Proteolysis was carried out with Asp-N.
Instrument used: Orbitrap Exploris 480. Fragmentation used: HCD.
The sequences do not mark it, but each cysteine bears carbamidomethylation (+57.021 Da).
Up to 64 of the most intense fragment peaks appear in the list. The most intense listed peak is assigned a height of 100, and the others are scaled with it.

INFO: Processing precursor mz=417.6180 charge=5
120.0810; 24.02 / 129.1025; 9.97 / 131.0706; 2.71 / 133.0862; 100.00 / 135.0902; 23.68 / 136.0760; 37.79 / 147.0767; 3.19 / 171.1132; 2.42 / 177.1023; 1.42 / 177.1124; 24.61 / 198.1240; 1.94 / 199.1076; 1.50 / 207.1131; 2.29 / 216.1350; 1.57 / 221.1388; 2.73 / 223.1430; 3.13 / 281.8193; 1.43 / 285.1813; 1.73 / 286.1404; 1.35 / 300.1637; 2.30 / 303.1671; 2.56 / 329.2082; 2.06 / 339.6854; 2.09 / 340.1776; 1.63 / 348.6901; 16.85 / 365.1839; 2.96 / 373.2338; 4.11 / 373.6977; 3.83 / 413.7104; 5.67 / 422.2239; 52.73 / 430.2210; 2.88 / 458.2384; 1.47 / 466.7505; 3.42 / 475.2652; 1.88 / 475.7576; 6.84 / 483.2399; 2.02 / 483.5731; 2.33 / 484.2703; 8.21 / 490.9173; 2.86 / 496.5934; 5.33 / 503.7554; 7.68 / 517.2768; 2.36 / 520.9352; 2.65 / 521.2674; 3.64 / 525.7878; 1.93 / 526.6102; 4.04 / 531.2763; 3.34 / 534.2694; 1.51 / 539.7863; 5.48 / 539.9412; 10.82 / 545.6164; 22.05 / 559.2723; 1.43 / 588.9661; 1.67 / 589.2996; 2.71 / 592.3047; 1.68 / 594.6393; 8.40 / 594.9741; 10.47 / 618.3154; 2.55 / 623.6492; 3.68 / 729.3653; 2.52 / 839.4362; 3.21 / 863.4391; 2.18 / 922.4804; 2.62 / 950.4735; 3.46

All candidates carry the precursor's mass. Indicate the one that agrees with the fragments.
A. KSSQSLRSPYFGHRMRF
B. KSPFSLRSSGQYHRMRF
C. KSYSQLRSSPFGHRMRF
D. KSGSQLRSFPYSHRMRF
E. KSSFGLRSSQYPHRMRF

Option E, KSSFGLRSSQYPHRMRF. The b and y ion matches total 6 for A, 3 for B, 5 for C, 4 for D and 12 for E.

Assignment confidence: confident
Assignments:
120.0810	imm F
136.0760	imm Y
171.1132	internal GL
198.1240	b2-H2O
199.1076	b2-NH3
216.1350	b2
281.8193	y6^3
286.1404	b3-NH3
303.1671	b3
365.1839	y5-NH3^2
373.6977	y5^2
413.7104	y6-NH3^2
422.2239	y6^2
466.7505	b9-H2O^2
475.7576	b9^2
503.7554	y7^2
526.6102	y12^3
531.2763	b10-NH3^2
539.7863	b10^2
545.6164	y13^3
559.2723	y8-NH3^2
592.3047	y4-NH3
594.6393	y14^3
594.9741	y14^3 M+1
623.6492	y15^3
729.3653	y5-NH3